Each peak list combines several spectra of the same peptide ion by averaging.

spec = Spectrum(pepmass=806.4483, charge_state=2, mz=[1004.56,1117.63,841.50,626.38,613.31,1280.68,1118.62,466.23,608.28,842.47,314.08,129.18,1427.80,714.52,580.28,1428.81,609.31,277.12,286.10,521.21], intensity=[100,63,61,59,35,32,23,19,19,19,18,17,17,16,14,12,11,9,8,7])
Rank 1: SPFYLYSKPQILR, probability 0.99
Monoisotopic mass: 1610.8821 Da
Cleavages seen: 6 of 12
Stretches of unproven order: S1-P2, S7-K8, P9-R13
Fragment matches: y8 = 1004.56 | y9 = 1117.63 | y7 = 841.50 | y5 = 626.38 | y10 = 1280.68 | y9 13C = 1118.62 | b5 = 608.28 | y7 13C = 842.47 | b3-H2O = 314.08 | y11 = 1427.80 | y11^2+ = 714.52 | a5 = 580.28 | y11 13C = 1428.81

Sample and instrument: Sample origin: Zea mays. The fragmentation method was HCD. Fragment masses are of low resolution, good to about 0.5 m/z.